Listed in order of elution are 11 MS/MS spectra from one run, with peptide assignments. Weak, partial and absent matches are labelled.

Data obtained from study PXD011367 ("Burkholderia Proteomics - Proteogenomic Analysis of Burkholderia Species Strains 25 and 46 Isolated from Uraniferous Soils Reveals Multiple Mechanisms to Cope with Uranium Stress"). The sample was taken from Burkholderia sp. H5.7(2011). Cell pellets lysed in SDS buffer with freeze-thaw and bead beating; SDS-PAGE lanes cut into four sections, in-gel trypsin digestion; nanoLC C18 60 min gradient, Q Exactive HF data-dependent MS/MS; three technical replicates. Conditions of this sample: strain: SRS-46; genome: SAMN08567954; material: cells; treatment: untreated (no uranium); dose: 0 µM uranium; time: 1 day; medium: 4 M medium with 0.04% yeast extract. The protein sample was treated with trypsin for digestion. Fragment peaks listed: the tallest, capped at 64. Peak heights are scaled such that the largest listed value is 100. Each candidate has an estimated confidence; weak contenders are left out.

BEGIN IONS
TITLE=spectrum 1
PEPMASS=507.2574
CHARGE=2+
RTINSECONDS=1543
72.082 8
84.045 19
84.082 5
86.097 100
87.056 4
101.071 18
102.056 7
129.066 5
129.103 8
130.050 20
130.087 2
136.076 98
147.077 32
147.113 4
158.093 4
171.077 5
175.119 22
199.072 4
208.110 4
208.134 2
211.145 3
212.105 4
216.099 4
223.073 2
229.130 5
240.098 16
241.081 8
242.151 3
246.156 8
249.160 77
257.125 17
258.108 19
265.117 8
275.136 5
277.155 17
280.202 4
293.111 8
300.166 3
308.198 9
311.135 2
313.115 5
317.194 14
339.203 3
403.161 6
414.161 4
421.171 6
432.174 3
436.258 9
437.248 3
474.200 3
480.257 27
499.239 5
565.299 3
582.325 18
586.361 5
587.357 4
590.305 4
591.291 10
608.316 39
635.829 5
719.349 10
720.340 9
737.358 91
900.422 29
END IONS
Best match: no reliable match

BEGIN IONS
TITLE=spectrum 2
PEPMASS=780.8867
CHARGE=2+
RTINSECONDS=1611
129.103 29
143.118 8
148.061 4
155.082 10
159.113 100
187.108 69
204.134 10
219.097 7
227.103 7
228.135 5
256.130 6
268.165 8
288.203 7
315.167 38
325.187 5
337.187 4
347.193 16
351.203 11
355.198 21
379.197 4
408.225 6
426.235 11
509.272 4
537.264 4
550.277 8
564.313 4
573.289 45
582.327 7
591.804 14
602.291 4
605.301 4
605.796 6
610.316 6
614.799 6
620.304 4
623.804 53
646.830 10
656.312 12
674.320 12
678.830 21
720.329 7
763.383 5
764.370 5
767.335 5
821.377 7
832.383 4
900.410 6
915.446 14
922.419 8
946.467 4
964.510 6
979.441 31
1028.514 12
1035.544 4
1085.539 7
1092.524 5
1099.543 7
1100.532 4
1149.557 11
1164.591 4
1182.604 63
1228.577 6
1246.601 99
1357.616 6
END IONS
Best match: SVQPGLGTTM[+15.9949]PEKAE
Probability correct: 0.99
Next best: none in contention
Fragment matches: 159.113 -> a2 | 1246.601 -> y12 | 187.108 -> b2 | 1182.604 -> y12-CH4SO | 623.804 -> y12++ | 573.289 -> y5 | 315.167 -> b3 | 979.441 -> y9 | 678.830 -> y13-H2O++ | 355.198 -> PEK internal | 347.193 -> y3 | 591.804 -> y12-CH4SO++ | 915.446 -> y9-CH4SO | 426.235 -> PEKA internal | 1149.557 -> y11 | 155.082 -> PG internal | 922.419 -> y8 | 268.165 -> PGL internal | 582.327 -> b6 | 720.329 -> y6 | 821.377 -> y7 | 227.103 -> PE internal | 219.097 -> y2 | 1085.539 -> b11 | 614.799 -> y12-H2O++ | 1092.524 -> y10 | 228.135 -> VQ internal | 325.187 -> VQP internal | 148.061 -> y1 | 337.187 -> PEK-H2O internal | 564.313 -> b6-H2O

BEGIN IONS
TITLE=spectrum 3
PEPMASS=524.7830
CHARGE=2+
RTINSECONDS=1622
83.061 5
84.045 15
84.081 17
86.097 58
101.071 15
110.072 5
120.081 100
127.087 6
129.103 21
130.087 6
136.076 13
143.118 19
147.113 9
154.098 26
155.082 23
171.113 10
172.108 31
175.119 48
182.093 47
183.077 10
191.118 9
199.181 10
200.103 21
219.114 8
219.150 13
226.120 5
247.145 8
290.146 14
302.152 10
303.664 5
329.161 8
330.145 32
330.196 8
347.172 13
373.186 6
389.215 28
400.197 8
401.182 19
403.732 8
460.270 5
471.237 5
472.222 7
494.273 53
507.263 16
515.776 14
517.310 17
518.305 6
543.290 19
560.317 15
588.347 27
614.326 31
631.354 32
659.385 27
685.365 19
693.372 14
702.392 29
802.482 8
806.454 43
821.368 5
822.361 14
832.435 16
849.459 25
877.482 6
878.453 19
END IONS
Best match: QAFAAK[+43.0058]VDR
Probability correct: 0.90
Next best: none in contention
Fragment matches: 120.081 -> imm(F) | 175.119 -> y1 | 182.093 -> b2-H2O | 631.354 -> y5 | 330.145 -> b3-NH3 | 172.108 -> a2 | 614.326 -> y5-NH3 | 702.392 -> y6 | 389.215 -> y3 | 849.459 -> y7 | 200.103 -> b2 | 401.182 -> b4-NH3 | 685.365 -> y6-NH3 | 543.290 -> y4-NH3 | 832.435 -> y7-NH3 | 101.071 -> a1 | 84.045 -> imm(Q-NH3) | 560.317 -> y4 | 515.776 -> parent-H2O++ | 290.146 -> y2 | 347.172 -> b3 | 183.077 -> b2-NH3 | 191.118 -> AF-CO internal | 329.161 -> b3-H2O | 400.197 -> b4-H2O | 219.114 -> AF internal | 472.222 -> b5-NH3 | 471.237 -> b5-H2O

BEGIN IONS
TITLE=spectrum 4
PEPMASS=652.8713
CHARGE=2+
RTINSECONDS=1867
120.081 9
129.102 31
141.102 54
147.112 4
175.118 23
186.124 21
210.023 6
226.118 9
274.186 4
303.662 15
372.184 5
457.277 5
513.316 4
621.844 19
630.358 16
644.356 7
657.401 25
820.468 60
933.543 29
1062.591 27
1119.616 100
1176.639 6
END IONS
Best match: [+57.0215]-KGEIYNAVVVR
Probability correct: 0.70
Next best: K[+57.0215]GEIYNAVVVR, 0.05
Fragment matches (best match): 1119.616 -> y10 | 820.468 -> y7 | 933.543 -> y8 | 1062.591 -> y9 | 657.401 -> y6 | 175.118 -> y1 | 186.124 -> b1 | 226.118 -> b2-NH3 | 644.356 -> parent-NH3++ | 372.184 -> b3 | 274.186 -> y2

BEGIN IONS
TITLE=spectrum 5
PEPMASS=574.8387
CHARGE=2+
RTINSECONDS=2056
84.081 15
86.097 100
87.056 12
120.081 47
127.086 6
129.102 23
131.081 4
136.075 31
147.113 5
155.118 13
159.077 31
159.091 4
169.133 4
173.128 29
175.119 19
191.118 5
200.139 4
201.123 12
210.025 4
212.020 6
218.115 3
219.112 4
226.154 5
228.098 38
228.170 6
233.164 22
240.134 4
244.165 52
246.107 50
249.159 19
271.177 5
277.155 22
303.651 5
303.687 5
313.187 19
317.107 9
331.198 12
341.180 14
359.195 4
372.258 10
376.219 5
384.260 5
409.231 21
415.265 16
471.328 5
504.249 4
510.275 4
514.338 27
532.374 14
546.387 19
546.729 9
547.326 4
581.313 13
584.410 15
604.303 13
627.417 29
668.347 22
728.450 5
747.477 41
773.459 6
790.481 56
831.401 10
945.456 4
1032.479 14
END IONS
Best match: TGSIYIVK[+43.0058]PK
Probability correct: 0.90
Next best: none in contention
Fragment matches: 86.097 -> imm(L/I) | 790.481 -> y6 | 244.165 -> y2 | 246.107 -> b3 | 228.098 -> b3-H2O | 136.075 -> imm(Y) | 159.077 -> b2 | 173.128 -> SI-CO internal | 627.417 -> y5 | 514.338 -> y4 | 129.102 -> y1-H2O | 277.155 -> IY internal | 249.159 -> IY-CO internal | 415.265 -> y3 | 84.081 -> imm(K-NH3) | 341.180 -> b4-H2O | 201.123 -> SI internal | 331.198 -> a4 | 773.459 -> y6-NH3 | 147.113 -> y1 | 226.154 -> y2-H2O | 384.260 -> IVK[+43.0058] internal | 271.177 -> VK[+43.0058] internal | 131.081 -> a2 | 547.326 -> YIVK[+43.0058] internal | 359.195 -> b4 | 504.249 -> b5-H2O | 218.115 -> a3

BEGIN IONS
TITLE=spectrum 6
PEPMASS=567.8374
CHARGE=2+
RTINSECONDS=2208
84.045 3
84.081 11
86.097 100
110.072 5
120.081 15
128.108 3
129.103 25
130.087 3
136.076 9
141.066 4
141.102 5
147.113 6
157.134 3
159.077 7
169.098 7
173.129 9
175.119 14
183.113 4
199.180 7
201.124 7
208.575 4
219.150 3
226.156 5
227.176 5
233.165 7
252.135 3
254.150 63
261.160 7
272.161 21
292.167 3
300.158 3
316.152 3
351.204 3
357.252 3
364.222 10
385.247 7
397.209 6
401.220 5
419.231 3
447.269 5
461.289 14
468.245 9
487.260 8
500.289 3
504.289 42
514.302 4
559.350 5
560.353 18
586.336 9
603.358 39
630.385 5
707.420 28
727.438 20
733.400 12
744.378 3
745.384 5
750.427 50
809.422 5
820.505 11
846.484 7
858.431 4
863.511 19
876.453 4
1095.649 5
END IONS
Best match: GTILFVGTK[+43.0058]R
Probability correct: 0.90
Next best: none in contention
Fragment matches: 86.097 -> imm(L/I) | 254.150 -> b3-H2O | 750.427 -> y6 | 504.289 -> y4 | 603.358 -> y5 | 272.161 -> b3 | 863.511 -> y7 | 120.081 -> imm(F) | 175.119 -> y1 | 733.400 -> y6-NH3 | 586.336 -> y5-NH3 | 487.260 -> y4-NH3 | 199.180 -> IL-CO internal | 261.160 -> LF internal | 233.165 -> LF-CO internal | 385.247 -> b4 | 846.484 -> y7-NH3 | 159.077 -> b2 | 227.176 -> IL internal | 447.269 -> y3 | 514.302 -> b5-H2O | 141.066 -> b2-H2O | 357.252 -> a4

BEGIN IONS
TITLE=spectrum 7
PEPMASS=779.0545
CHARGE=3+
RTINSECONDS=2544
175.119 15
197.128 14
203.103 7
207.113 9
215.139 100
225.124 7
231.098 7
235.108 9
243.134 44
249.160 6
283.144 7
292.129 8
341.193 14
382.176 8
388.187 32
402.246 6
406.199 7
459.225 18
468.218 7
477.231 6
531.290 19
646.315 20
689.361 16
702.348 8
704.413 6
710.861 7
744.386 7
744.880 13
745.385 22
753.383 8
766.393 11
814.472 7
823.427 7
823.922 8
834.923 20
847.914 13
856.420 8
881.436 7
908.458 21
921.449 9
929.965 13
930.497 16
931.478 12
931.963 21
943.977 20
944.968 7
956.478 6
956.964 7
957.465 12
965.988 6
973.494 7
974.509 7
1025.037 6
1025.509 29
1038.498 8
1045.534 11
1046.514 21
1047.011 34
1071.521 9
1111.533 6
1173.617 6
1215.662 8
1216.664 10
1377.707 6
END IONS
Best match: IETETDDDSIGGHFLHLLHGK via the M+1 peak
Probability correct: 0.80
Next best: none in contention
Fragment matches: 215.139 -> a2 | 243.134 -> b2 | 1047.011 -> y19++ 13C | 1046.514 -> y19++ | 341.193 -> y3 | 931.478 -> y17++ | 1216.664 -> y11 13C | 1215.662 -> y11 | 823.922 -> y15++ 13C | 225.124 -> b2-H2O | 823.427 -> y15++ | 704.413 -> y6

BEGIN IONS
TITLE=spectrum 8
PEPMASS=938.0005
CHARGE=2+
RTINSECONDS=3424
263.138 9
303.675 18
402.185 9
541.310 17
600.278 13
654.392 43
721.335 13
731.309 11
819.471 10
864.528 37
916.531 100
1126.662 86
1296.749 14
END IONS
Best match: MSGMTAGLPLPPGFK[+14.0157]LPF
Probability correct: 0.35
Next best: none in contention
Fragment matches: 916.531 -> y8 | 1126.662 -> y10 | 654.392 -> PPGFK[+14.0157]L internal | 541.310 -> PPGFK[+14.0157] internal | 1296.749 -> y12 | 731.309 -> b8-H2O | 819.471 -> y7 | 263.138 -> y2

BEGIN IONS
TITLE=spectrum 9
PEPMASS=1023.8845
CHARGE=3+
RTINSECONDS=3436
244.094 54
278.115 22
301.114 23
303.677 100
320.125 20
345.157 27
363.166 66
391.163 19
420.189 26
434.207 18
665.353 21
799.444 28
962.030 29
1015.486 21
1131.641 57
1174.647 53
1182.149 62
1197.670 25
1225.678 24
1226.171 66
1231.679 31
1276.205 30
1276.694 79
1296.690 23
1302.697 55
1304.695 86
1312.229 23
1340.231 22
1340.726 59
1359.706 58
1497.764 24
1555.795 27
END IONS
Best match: ADGFAGTSTGGLIALGLARGAPIAEIVDIYR + an aluminium ion in place of three protons (+23.958 Da) (site open)
Probability correct: 0.40
Next best: none in contention
Fragment matches: 1304.695 -> y26++ | 1226.171 -> y24++ 13C | 363.166 -> a4 | 1182.149 -> y23++ | 1340.726 -> y27++ 13C | 1131.641 -> y22++ | 244.094 -> b3 | 1231.679 -> b27-H2O++ | 1276.205 -> y25++ | 1555.795 -> b18-H2O | 1225.678 -> y24++ | 1340.231 -> y27++ | 320.125 -> DGF internal | 391.163 -> b4

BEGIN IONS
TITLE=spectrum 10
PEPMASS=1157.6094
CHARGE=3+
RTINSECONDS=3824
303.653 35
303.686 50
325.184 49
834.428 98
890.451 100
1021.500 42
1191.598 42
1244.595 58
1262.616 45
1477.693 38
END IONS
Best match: VGAN[+0.9840]GAVDTNTATAPVQVLVLTNAGLMGDLSVNGTK via the M+1 peak
Probability correct: 0.35
Next best: VGANGAVDTNTATAPVQVLVLTNAGLMGDLSVNGTK via the M+2 peak, 0.10; VGANGAVDTN[+0.9840]TATAPVQVLVLTNAGLMGDLSVNGTK via the M+1 peak, 0.05; VGANGAVDTNTATAPVEVLVLTNAGLMGDLSVNGTK via the M+1 peak, 0.05
Fragment matches (best match): 890.451 -> y9 | 1244.595 -> b14 | 325.184 -> PVQ internal | 1262.616 -> y13 | 1191.598 -> y12 | 1021.500 -> y10

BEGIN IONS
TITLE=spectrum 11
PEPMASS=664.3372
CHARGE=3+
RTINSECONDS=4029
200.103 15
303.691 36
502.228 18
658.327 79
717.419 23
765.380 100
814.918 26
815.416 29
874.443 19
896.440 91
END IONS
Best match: QAYVGLDSDRFGTLTLGR + a sodium ion in place of a proton (+21.982 Da) (site open)
Probability correct: 0.40
Next best: none in contention
Fragment matches: 765.380 -> y14++ | 896.440 -> y16++ | 658.327 -> parent-H2O+++ | 815.416 -> y15++ 13C | 814.918 -> y15++ | 717.419 -> y7 | 502.228 -> b5-NH3 | 200.103 -> b2